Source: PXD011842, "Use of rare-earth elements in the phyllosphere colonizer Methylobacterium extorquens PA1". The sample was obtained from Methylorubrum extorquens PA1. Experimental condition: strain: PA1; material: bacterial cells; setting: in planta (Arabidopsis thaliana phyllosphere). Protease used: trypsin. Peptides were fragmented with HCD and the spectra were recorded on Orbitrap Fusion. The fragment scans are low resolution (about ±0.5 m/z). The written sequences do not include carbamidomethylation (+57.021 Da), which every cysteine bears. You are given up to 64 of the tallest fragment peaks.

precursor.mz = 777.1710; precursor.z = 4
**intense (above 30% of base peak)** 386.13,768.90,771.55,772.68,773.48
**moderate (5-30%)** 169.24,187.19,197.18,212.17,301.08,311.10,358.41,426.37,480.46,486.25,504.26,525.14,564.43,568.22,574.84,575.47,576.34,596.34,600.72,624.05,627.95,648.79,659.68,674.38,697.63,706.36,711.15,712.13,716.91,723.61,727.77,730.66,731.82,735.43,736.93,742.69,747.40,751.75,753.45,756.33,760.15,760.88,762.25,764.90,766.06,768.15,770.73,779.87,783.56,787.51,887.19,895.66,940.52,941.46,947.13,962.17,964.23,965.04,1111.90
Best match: NPVDVAADLKAPVLGLYGGADQGIPVATIDR
Estimated confidence: 99%
Modifications: none
Monoisotopic mass: 3104.6506 Da
Error: +1.4 ppm
Matched intensity: 33%
Cleavages seen: 13 of 30
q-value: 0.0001
Organism: Methylorubrum extorquens
Peak labels: {"y4": 504.26, "y5": 575.47, "y6": 674.38, "y7": 771.55, "y9": 941.46, "b2": 212.17, "b3": 311.10, "b4": 426.37, "b5": 525.14, "b6": 596.34, "b9": 895.66, "b16^2+": 787.51, "b23^2+": 1111.90, "y4-18": 486.25, "y7-18": 753.45, "y7^2+ or y3-17": 386.13, "y5 M+1": 576.34}